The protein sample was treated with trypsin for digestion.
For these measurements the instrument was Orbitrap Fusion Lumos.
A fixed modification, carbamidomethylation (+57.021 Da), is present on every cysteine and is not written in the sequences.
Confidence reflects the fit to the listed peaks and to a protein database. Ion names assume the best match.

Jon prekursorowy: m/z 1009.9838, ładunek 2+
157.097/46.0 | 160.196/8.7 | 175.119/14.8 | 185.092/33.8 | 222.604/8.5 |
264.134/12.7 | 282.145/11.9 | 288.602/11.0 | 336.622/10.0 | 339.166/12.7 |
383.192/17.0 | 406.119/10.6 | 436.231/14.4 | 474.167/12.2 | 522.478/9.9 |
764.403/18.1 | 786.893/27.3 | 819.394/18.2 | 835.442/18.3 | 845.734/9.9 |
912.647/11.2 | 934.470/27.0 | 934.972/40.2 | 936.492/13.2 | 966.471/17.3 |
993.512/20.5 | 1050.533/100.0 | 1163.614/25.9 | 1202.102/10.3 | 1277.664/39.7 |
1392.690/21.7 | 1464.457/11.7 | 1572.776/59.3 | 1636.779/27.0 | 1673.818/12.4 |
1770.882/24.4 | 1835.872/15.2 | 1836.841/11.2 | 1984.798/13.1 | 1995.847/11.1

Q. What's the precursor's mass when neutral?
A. 2017.953 Da, found by subtracting 1.00728 from the m/z and multiplying the difference by 2.

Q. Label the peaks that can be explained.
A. y1 +R (175.119), y3 +NF (436.231), y6 +TNI (764.403), y7 +A (835.442), y8 +T (936.492), y9 +G (993.512), y10 +G (1050.533), y11 +I (1163.614), y12 +N (1277.664), y13 +D (1392.690), y15 +PM[Oxidation] (1636.779), y18^2+ +PPT (966.471), b2 +SP (185.092), b3 +P (282.145), b4 +T (383.192), y15-64 (1572.776), y16-64 (1673.818), y17-64 (1770.882), y18-64^2+ (934.470), b3-18 (264.134), a2 (157.097), int(PM[Oxidation]DN) (474.167), y18-64^2+ isotope (934.972)

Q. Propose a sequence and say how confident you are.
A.
1) SPPTPM[Oxidation]DNIGGTATNINFR, probability 99%

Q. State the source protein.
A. RagB/SusD domain protein (Fjoh_4094, A5FCG9), residues 609 to 627.